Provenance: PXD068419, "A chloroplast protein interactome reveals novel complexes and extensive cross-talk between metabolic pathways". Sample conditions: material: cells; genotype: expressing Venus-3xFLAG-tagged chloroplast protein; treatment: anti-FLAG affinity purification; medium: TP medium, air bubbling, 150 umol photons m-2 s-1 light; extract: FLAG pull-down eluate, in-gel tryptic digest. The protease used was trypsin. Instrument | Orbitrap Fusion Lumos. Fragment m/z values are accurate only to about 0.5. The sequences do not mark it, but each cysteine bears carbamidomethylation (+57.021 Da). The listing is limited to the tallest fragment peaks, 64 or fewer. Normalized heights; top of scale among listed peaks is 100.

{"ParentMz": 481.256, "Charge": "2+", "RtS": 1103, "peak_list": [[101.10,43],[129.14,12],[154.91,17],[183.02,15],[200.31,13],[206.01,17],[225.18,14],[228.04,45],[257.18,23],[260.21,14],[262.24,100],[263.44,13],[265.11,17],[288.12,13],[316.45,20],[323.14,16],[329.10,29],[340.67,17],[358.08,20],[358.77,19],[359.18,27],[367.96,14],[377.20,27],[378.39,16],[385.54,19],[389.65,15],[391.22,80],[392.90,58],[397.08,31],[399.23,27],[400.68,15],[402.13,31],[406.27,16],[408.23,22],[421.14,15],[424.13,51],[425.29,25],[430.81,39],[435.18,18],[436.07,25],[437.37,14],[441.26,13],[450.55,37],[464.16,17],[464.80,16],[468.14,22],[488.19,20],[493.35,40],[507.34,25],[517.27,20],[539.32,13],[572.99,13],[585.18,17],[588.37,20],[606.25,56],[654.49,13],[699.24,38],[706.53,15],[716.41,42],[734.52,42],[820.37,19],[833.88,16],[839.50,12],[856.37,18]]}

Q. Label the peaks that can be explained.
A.
* 262.24 = y2
* 377.20 = y3
* 606.25 = y5
* 734.52 = y6
* 367.96 = y6^2
* 129.14 = b2
* 228.04 = b3
* 585.18 = b6
* 588.37 = y5-H2O
* 101.10 = a2
* 200.31 = a3

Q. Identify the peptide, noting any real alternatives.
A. GAVQTKDSR (fairly confident, 95%)

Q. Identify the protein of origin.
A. ATP synthase subunit alpha, chloroplastic (atpA, P26526), residues 120 to 128.

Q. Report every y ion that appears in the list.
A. y2, y3, y5 and y6.

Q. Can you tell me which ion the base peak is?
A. m/z 262.24, ion y2, the last 2 residues (SR), charge 1+.

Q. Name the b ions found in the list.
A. b2, b3 and b6.